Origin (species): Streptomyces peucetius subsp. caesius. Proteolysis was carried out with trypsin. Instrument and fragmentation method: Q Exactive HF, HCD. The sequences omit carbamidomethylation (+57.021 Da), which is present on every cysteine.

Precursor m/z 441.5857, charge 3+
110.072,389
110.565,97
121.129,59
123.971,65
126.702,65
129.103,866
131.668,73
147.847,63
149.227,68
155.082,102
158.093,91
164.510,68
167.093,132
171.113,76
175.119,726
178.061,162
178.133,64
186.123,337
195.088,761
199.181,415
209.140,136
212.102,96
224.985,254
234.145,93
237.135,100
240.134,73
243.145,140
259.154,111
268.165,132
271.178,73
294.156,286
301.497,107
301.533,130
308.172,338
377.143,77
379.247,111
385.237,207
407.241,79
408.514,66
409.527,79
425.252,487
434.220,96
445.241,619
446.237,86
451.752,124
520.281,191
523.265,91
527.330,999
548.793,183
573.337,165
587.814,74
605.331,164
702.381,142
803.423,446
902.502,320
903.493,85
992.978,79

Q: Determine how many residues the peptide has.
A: The peptide is 12 residues long.

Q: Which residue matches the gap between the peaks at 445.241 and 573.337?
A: That is a gap of 128.096, so it matches lysine (K) (residue mass 128.095).

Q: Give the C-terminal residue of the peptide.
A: Lysine, written K.

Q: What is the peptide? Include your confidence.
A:
* ILGHVTEKPNSK (prob. 99%)

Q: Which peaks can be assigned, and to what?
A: 129.103 y1-H2O, 445.241 y4, 803.423 y7, 199.181 a2, 110.072 imm(H), 308.172 internal LGH, 902.502 y8, 294.156 internal GHV, 520.281 y9 2+, 548.793 y10 2+, 573.337 y5, 605.331 y11 2+, 702.381 y6, 451.752 y8 2+, 234.145 y2, 407.241 internal LGHV

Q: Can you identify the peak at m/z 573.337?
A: mz=573.337; ion=y5; description=the last 5 residues (KPNSK), charge 1+

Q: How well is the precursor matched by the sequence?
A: The calculated value is m/z 441.5857, and the resulting error is -0.1 ppm.